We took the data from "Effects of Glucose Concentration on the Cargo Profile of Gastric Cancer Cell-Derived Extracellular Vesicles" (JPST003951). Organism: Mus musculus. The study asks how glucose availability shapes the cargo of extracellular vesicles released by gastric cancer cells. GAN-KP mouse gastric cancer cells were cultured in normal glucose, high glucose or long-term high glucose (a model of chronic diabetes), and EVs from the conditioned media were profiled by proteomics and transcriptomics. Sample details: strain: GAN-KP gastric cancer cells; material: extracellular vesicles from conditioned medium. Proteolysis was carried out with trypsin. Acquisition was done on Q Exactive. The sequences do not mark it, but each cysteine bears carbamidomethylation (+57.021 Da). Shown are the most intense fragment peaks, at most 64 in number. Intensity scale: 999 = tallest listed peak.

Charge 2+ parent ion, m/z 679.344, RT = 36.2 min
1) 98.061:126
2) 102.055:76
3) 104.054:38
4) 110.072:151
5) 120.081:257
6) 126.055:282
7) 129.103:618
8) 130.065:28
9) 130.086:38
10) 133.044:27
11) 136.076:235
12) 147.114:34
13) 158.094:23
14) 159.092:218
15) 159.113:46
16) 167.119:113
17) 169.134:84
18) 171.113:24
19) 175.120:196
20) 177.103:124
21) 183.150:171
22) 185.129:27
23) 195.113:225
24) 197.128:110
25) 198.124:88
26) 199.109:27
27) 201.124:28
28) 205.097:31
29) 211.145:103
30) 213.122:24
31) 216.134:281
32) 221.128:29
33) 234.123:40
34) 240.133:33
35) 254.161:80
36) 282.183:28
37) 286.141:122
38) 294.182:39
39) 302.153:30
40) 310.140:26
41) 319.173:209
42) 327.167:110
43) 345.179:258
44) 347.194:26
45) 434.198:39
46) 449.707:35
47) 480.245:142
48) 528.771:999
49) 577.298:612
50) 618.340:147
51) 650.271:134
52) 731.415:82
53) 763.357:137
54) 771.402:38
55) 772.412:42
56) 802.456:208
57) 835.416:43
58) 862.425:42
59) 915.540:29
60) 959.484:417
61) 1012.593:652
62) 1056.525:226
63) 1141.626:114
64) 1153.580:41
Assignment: GFPPPVLSEDGSR
Match confidence: 0.99
Other candidates: none close
Molecular formula: C60H92N16O20
Share of listed intensity explained: 48%
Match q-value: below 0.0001
Protein match: Myoferlin (Myof, Q69ZN7)
Location: 1672-1684
Order not shown by the fragments: G1-F2, S8-E9, G11-S12
Ion assignments: 102.055 -> E immonium; 120.081 -> F immonium; 158.094 -> y1-NH3; 167.119 -> PP-CO internal; 169.134 -> PV-CO internal; 175.120 -> y1; 177.103 -> a2; 195.113 -> PP internal; 197.128 -> PV internal; 201.124 -> LS internal; 205.097 -> b2; 294.182 -> PPV internal; 302.153 -> b3; 319.173 -> y3; 434.198 -> y4; 480.245 -> y9 2+; 528.771 -> y10 2+; 577.298 -> y11 2+; 650.271 -> y6; 763.357 -> y7; 862.425 -> y8; 959.484 -> y9; 1056.525 -> y10; 1153.580 -> y11
Another precursor seems to contribute: SKEPIALGTWVR (2+), giving 216.134 -> b2; 345.179 -> b3; 618.340 -> y5; 802.456 -> y7; 915.540 -> y8; 1012.593 -> y9